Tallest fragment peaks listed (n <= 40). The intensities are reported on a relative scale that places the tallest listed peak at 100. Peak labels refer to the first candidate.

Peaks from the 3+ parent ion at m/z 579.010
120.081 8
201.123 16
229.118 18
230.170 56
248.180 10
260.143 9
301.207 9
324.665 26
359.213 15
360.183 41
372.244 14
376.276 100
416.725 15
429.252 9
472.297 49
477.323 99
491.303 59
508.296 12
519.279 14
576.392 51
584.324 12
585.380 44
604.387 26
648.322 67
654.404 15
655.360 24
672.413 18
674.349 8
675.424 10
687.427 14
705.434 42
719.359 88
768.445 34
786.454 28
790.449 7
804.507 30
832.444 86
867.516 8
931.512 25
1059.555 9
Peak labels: 376.28 y1, 477.32 y2, 576.39 y3, 705.43 y4, 804.51 y5, 301.21 b1, 372.24 b2, 519.28 b3, 648.32 b4, 719.36 b5, 832.44 b6, 931.51 b7, 687.43 y4-H2O, 584.32 b4-CH4SO, 655.36 b5-CH4SO, 768.45 b6-CH4SO, 867.52 b7-CH4SO, 201.12 internal-VT, 229.12 internal-VE, 230.17 whole tag
Potential peptides:
* (tmt)-AAM(ox)EALVVEVTK(tmt), 0.99
Mods: a TMT 6/10/11-plex tag on the N-terminus, oxidation on M3 and a TMT 6/10/11-plex tag on K12 | Molecular formula: C71[13C]8H137N15[15N]2O23S | Monoisotopic mass: 1734.0003 Da | Intensity explained: 66% | Backbone bonds with an ion: 11 of 11 | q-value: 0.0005 | Organism: Homo sapiens | Measured neutral mass: 1734.008 Da

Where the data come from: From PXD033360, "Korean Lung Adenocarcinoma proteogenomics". Species sampled: Homo sapiens. Conditions of this sample: material: lung tissue; clinical group: never-smoker lung adenocarcinoma without EGFR or ALK alteration; extract: tryptic peptides, high-pH reversed-phase fraction, global proteome; fraction: 12. The digest was prepared with trypsin. Instrument used: Q Exactive. Fragmentation used: HCD.